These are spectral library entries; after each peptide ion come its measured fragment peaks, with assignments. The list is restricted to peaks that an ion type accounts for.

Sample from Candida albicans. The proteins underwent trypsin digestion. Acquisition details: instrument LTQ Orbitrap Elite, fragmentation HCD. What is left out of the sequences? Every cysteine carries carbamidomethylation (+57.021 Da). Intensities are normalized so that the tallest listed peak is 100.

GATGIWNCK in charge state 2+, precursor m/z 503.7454
101.072 52 (a2)
129.067 36 (b2)
129.103 100 (y1-H2O)
130.087 48 (y1-NH3)
131.082 11 (internal TG-CO)
133.044 11 (Imm-C(cam))
141.067 13 (internal TG-H2O)
143.119 14 (internal GI-CO)
147.114 64 (y1)
159.077 22 (internal TG)
159.092 37 (Imm-W)
171.114 10 (internal GI)
173.093 9 (internal AT)
212.105 13 (b3-H2O)
230.115 15 (b3)
269.126 38 (b4-H2O)
275.081 9 (internal NC)
287.136 11 (b4)
289.133 8 (y2-H2O)
301.131 16 (internal WN)
307.145 60 (y2)
382.211 9 (b5-H2O)
404.161 16 (y3-NH3)
421.189 54 (y3)
430.712 9 (y7-H2O++)
461.164 11 (internal WNC)
590.240 18 (y4-NH3)
607.270 99 (y4)
720.355 19 (y5)
777.376 44 (y6)
878.425 16 (y7)
Chance of being right: 99%

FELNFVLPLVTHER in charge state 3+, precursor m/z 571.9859
102.056 6 (Imm-E)
110.072 10 (Imm-H)
120.082 100 (Imm-F)
175.120 7 (y1)
249.125 20 (a2)
277.120 15 (b2)
310.214 5 (internal VLP)
361.190 7 (internal NFV)
375.203 11 (internal LNF)
426.243 10 (y7++)
441.221 3 (y3)
504.243 4 (b4)
542.272 8 (y4)
641.341 9 (y5)
754.428 5 (y6)
851.478 33 (y7)
964.562 8 (y8)
Chance of being right: 99%

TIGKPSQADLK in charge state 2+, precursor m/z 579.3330
101.072 13 (Imm-Q)
129.103 91 (y1-H2O)
130.087 16 (y1-NH3)
147.114 28 (y1)
187.145 100 (a2)
197.129 4 (b2-H2O)
215.140 12 (b2)
260.198 28 (y2)
295.144 5 (internal PSQ-H2O)
313.152 4 (internal PSQ)
375.225 6 (y3)
379.707 5 (y7++)
384.191 5 (internal PSQA)
446.263 3 (y4)
499.218 20 (internal PSQAD)
612.300 4 (internal PSQADL)
661.357 5 (y6)
740.398 4 (y7-H2O)
758.408 73 (y7)
898.468 8 (b9)
943.526 34 (y9)
Chance of being right: 99%